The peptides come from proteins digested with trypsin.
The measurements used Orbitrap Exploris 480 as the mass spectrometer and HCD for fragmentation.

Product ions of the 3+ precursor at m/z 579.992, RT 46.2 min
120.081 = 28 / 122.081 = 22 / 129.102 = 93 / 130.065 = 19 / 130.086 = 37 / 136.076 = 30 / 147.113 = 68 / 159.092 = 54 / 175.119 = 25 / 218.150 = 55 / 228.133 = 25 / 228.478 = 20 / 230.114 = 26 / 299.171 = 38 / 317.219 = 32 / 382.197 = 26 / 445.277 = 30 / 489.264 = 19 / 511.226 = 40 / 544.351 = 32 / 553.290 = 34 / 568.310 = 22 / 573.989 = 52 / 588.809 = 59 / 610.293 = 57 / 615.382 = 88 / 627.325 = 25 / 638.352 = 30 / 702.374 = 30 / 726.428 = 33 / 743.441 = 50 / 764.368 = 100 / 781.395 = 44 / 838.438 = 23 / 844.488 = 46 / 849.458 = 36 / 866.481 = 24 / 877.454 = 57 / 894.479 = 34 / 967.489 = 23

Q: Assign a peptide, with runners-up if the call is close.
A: {"QQDRVPGLTQAVQVAK": "99%"}

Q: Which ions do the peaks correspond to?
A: 129.10: y1-H2O | 130.09: y1-NH3 | 147.11: y1 | 218.15: y2 | 228.13: internal-VQ | 230.11: internal-TQ | 299.17: internal-QAV | 317.22: y3 | 382.20: b7-H2O 2+ | 445.28: y4 | 489.26: b9-H2O 2+ | 511.23: b4-NH3 | 544.35: y5 | 553.29: b10-H2O 2+ | 568.31: internal-PGLTQA | 573.99: p-H2O 3+ | 588.81: b11-H2O 2+ | 610.29: b5-NH3 | 615.38: y6 | 627.33: b5 | 702.37: b13-H2O 2+ | 743.44: y7 | 764.37: b7-NH3 | 781.40: b7 | 844.49: y8 | 866.48: a8 | 877.45: b8-NH3 | 894.48: b8

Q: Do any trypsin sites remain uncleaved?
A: The sequence shows 1: after R4.